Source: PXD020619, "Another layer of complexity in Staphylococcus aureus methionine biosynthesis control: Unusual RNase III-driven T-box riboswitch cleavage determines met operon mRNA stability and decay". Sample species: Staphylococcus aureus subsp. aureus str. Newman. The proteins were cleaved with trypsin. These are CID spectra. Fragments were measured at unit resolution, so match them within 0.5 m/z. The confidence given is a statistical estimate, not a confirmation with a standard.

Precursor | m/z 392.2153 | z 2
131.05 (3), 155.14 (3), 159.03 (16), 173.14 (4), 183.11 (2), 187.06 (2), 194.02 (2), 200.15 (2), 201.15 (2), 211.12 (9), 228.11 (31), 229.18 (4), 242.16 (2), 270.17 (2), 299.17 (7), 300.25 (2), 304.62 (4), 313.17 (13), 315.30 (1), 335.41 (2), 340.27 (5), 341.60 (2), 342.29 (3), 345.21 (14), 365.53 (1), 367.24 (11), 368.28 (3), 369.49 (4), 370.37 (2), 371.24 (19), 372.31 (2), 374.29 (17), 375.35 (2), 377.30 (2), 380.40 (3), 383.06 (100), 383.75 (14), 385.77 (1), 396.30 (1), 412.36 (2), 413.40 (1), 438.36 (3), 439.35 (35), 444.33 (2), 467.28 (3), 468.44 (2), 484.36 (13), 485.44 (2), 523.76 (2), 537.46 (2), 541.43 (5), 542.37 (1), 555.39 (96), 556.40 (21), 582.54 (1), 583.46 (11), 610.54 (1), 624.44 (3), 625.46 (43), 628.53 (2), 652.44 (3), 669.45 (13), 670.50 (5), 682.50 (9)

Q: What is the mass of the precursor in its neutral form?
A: That works out to 782.416 Da: (m/z − 1.00728) × 2.

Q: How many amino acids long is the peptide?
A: Number of residues: 7.

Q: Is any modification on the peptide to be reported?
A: Reportable modification: yes; a heavy SILAC label on K7.

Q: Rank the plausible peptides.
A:
#1 TGWVNAK[Label:13C(6)15N(2)], probability 0.98

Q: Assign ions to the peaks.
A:
155.14  y1
340.27  y3
439.35  y4
625.46  y5
313.17  y5++
682.50  y6
345.21  b3
131.05  a2
383.06  precursor-H2O++

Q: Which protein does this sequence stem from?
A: Bifunctional autolysin (atl, P0C5Z8), residues 922 to 928; it is shared, with other genes numbering 15.

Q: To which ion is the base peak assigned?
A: m/z: 383.06 | Ion: precursor-H2O++ | Description: the whole peptide after loss of water

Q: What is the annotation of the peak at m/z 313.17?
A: The peak at m/z 313.17 is assigned to y5++, which represents the last 5 residues (WVNAK), charge 2+.

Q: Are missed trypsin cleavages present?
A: None present.